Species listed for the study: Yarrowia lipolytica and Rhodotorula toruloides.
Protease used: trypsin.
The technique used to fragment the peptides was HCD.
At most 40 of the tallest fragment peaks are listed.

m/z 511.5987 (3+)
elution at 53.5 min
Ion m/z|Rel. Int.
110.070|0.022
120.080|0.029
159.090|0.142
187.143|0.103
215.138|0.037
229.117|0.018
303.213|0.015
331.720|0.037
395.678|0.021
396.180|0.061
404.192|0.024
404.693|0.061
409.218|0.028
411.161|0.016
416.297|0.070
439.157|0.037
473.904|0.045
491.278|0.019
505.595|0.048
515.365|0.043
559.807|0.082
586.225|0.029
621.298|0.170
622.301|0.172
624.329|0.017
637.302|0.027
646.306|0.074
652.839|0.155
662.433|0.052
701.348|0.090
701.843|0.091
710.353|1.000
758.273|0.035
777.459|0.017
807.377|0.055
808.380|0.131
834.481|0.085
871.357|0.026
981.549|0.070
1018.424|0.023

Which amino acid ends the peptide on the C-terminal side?
Lysine, K.

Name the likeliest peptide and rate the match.
LDGEHFGDFVIRK
Confidence in the match: near certain, 99%

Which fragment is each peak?
- imm. H, 110.070
- imm. F, 120.080
- b2, 229.117
- y2, 303.213
- y5 2+, 331.720
- y3, 416.297
- internal DGEH, 439.157
- y12 3+, 473.904
- y8 2+, 491.278
- precursor-H2O 3+, 505.595
- y4, 515.365
- y9 2+, 559.807
- y10 2+, 624.329
- y11 2+, 652.839
- y5, 662.433
- y12-H2O 2+, 701.348
- y12-NH3 2+, 701.843
- y12 2+, 710.353
- y6, 777.459
- y7, 834.481
- b8, 871.357
- y8, 981.549
- b9, 1018.424